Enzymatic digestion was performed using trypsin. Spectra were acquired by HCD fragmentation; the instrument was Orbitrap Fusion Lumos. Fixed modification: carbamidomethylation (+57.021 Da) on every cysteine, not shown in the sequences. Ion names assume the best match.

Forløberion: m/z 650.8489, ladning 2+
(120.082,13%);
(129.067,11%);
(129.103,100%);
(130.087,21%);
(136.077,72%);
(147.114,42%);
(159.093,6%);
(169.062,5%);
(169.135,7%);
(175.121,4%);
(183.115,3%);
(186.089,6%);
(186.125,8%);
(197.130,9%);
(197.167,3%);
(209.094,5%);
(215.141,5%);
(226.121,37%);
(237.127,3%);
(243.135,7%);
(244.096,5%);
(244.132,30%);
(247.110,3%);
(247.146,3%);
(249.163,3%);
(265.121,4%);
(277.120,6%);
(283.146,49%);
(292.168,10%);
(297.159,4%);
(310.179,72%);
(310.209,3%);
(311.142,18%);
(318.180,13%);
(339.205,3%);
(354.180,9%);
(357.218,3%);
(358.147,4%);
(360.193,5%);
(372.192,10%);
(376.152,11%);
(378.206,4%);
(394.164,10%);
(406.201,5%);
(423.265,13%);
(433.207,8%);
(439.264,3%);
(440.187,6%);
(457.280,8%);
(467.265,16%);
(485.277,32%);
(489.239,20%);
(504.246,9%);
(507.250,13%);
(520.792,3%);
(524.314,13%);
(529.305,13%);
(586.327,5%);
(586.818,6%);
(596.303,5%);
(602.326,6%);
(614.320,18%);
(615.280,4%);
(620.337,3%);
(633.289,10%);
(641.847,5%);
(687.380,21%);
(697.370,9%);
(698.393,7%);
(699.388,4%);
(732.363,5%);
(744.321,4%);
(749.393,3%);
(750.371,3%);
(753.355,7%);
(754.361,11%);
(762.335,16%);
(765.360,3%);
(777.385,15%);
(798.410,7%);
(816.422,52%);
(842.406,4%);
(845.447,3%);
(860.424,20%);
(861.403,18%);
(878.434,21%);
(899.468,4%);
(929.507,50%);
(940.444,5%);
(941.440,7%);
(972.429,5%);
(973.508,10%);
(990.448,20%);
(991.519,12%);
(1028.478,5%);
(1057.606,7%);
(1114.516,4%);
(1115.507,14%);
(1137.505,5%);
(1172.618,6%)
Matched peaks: y1 +K (147.11) | y2 +Y (310.18) | y3 +I (423.27) | y4 +T (524.31) | y5 +Y (687.38) | y6 +E (816.42) | y7 +I (929.51) | y8 +K (1057.61) | y8^2+ (529.31) | y9^2+ +D (586.82) | b2 +GA (129.07) | b3 +D (244.10) | b4 +K (372.19) | b5 +I (485.28) | b6 +E (614.32) | b7 +Y (777.39) | b8 +T (878.43) | b9 +I (991.52) | y1-18 (129.10) | y1-17 (130.09) | y2-18 (292.17) | y6-18 (798.41) | y8-17^2+ (520.79) | b4-18 (354.18) | b5-18 (467.27) | b8-18 (860.42) | b8-17 (861.40) | b9-18 (973.51) | a5 (457.28) | a6 (586.33) | a7 (749.39) | p-18^2+ (641.85) | internal-TI-18 (197.13) | internal-TI (215.14) | internal-YT-28 (237.13) | internal-IE (243.14) | internal-DK (244.13) | internal-YT-18 (247.11) | internal-YT (265.12) | internal-DKI (357.22) | internal-YTI-18 (360.19) | internal-EYT-18 (376.15) | internal-YTI (378.21) | internal-EYT (394.16) | internal-IEY (406.20) | internal-IEYT (507.25) | Imm-Y (136.08)
Candidate: GADKIEYTIYK, near certain
Chemical formula: C60H93N13O19
Precursor mass error: +9.4 ppm
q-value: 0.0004
Looks chimeric with: YFEVEEADGNK [z=2] - b2 (311.14) | y3 (318.18) | y4 (433.21) | b3 (440.19) | y5 (504.25) | y6 (633.29) | y7 (762.34) | y9 (990.45)